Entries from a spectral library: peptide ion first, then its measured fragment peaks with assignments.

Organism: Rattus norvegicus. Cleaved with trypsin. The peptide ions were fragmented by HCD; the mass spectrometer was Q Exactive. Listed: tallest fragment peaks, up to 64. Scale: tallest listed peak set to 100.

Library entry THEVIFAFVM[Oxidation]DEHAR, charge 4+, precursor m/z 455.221
143.118 / 17, 147.113 / 8, 166.086 / 16, 167.080 / 8, 171.113 / 10, 175.119 / 29 [y1],
185.092 / 4, 191.117 / 49 [int(FA-CO)], 195.087 / 4, 199.180 / 5, 219.113 / 38 [int(FA)], 219.148 / 41 [int(FV-CO)],
222.086 / 4, 233.095 / 5, 239.113 / 62 [b2], 244.165 / 12, 246.156 / 15 [y2], 247.144 / 12 [int(FV)],
247.628 / 5 [y4-H2O²⁺], 267.109 / 9 [int(HE)], 306.158 / 5, 325.156 / 11, 331.196 / 5, 350.144 / 9 [b3-H2O],
355.664 / 16 [y6-CH4SO²⁺], 366.178 / 10 [int(HEV)], 368.155 / 94 [b3], 379.207 / 4, 383.214 / 31 [y3], 387.663 / 39 [y6²⁺],
394.172 / 17, 405.192 / 11, 405.228 / 20, 437.195 / 41 [y7²⁺], 439.230 / 13 [a4], 449.215 / 4 [b4-H2O],
467.224 / 100 [b4], 478.734 / 8 [y8-CH4SO²⁺], 492.291 / 10, 510.731 / 25 [y8²⁺], 512.257 / 36 [y4], 514.252 / 4 [y9-CH4SO²⁺],
518.314 / 21, 546.252 / 17 [y9²⁺], 552.311 / 18 [a5], 562.299 / 4 [b5-H2O], 571.351 / 10, 580.307 / 63 [b5],
627.282 / 64 [y5], 649.353 / 32, 683.294 / 10, 710.319 / 70 [y6-CH4SO], 727.379 / 13 [b6], 737.395 / 12,
739.367 / 19, 774.320 / 52 [y6], 776.312 / 10, 779.384 / 5, 796.403 / 20, 809.388 / 29 [y7-CH4SO],
873.394 / 23 [y7], 874.381 / 5, 956.453 / 11 [y8-CH4SO], 1020.463 / 4 [y8]
Confidence: confident